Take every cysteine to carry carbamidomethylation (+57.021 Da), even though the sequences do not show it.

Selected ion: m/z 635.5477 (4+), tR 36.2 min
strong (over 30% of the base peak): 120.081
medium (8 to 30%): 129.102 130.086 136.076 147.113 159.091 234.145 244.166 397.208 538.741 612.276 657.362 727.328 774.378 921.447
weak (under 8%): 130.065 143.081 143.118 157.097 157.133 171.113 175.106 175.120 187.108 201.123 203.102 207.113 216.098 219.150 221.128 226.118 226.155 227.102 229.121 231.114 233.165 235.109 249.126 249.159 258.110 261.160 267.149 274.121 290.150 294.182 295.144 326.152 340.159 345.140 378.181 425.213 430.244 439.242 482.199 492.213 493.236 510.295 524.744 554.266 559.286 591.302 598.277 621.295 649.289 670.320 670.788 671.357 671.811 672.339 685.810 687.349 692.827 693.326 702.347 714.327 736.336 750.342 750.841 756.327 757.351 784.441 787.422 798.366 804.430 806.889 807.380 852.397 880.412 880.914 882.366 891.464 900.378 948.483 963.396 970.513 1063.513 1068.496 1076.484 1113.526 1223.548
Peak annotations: 147.11 [y1 +K] | 244.17 [y2 +P] | 430.24 [y3 +W] | 559.29 [y4 +E] | 687.35 [y5 +Q] | 774.38 [y6 +S] | 921.45 [y7 +F] | 274.12 [b2 +IC] | 649.29 [b5 +THH] | 963.40 [b8 +PGC] | 482.20 [b8++] | 1076.48 [b9 +L] | 538.74 [b9++] | 1223.55 [b10 +F] | 612.28 [b10++] | 685.81 [b11++ +F] | 736.34 [b12++ +T] | 798.37 [b19+++] | 129.10 [y1-H2O] | 130.09 [y1-NH3] | 226.16 [y2-H2O] | 207.11 [y3-NH3++] | 670.32 [y5-NH3] | 757.35 [y6-NH3] | 727.33 [b12-H2O++] | 621.30 [a5] | 216.10 [int(SQ)] | 221.13 [int(FT-CO)] | 231.11 [int(FT-H2O)] | 233.17 [int(LF-CO)] | 235.11 [int(FS)] | 249.13 [int(FT)] | 258.11 [int(QE)] | 261.16 [int(LF)] | 267.15 [int(FF-CO)] | 295.14 [int(FF)] | 345.14 [int(SQE)] | 492.21 [int(FSQE)] | 120.08 [immonium F] | 159.09 [immonium W]
Candidate sequences:
1) ICTHHPGCLFFTFFSQEWPK (very strong, 99%)
Chemical formula: C120H163N29O29S2
Calculated mass: 2538.1613 Da
Share of listed intensity explained: 58%
Backbone bonds with an ion: 14 of 19
Precursor neutral mass: 2538.162 Da
Likely co-fragmented peptide: TTPPMLDSDGSFFLYSK, 3+, precursor 635.97. Ions: 203.10 [b2] | 234.15 [y2] | 397.21 [b4] | 510.30 [y4] | 657.36 [y5] | 804.43 [y6] | 891.46 [y7] | 948.48 [y8] | 1063.51 [y9]

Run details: Taxonomy: Homo sapiens. Sample conditions: material: serum; clinical group: HLA-conferred type 1 diabetes risk; time: time of delivery. Digestion was done with trypsin. MS instrument: Q Exactive HF | fragmentation: HCD.